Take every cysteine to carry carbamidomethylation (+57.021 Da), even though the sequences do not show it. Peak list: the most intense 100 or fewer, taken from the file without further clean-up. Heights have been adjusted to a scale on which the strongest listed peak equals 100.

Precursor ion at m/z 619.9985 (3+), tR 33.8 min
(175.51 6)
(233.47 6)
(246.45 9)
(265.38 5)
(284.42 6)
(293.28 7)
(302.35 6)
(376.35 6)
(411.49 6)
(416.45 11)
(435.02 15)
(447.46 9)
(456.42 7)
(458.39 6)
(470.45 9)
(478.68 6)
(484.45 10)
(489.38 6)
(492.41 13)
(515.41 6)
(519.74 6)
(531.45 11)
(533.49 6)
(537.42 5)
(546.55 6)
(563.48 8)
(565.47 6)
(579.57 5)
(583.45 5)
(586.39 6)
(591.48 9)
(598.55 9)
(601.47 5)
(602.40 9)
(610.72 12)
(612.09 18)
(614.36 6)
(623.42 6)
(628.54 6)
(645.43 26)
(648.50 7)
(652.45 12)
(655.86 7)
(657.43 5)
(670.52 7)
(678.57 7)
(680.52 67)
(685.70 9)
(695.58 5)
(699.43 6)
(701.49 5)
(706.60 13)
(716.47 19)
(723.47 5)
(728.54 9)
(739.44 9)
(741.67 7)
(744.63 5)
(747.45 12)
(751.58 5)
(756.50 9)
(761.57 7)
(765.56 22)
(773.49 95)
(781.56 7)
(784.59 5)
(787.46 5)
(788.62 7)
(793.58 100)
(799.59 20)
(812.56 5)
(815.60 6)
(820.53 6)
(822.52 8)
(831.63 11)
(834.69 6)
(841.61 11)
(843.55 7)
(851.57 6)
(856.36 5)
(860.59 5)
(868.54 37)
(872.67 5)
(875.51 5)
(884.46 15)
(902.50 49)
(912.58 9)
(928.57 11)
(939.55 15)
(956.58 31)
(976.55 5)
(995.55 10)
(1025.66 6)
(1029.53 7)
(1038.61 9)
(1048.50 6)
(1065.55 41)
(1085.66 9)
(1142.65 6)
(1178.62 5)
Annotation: 416.45 (y3); 531.45 (y4); 645.43 (y5); 716.47 (y6); 773.49 (y7); 902.50 (y8); 1065.55 (y9); 533.49 (y9^2+); 1178.62 (y10); 744.63 (y13^2+); 822.52 (y14^2+); 484.45 (b4); 680.52 (b6); 793.58 (b7); 956.58 (b8); 1085.66 (b9); 1142.65 (b10); 699.43 (y6-NH3); 756.50 (y7-NH3); 598.55 (b11-H2O^2+); 765.56 (a7)
Leading candidate: DVRIPVIYEGANDIQR (secure, 99%)
Molecular formula: C81H132N24O26; Theoretical neutral mass: 1856.9745 Da; Bonds covered: 11 of 15; Neutral mass: 1856.974 Da; Order not shown by the fragments: D1-V2, P5-V6, I14-R16

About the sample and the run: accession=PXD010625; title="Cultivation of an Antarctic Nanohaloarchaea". The study cultivates the Antarctic nanohaloarchaeon Candidatus Nanohaloarchaeum antarcticus and shows it depends on the haloarchaeal host Halorubrum lacusprofundi. Proteomics of an enrichment co-culture rich in the nanohaloarchaeon assessed its metabolic pathways and the very large SPEARE protein. Protein from one culture was separated by gel electrophoresis into molecular-weight slices, and each slice was analysed. Sample conditions: run type: fraction series; organism: Candidatus Nanohaloarchaeum antarcticus with Halorubrum lacusprofundi (enrichment co-culture); material: cells (whole cell protein extract); extract: SDS-PAGE gel slice, in-gel trypsin digest; fraction: gel slice below 52 kDa. For digestion, trypsin was used. Spectrometer: Orbitrap Fusion Lumos. Expect fragment mass errors of up to 0.5 m/z.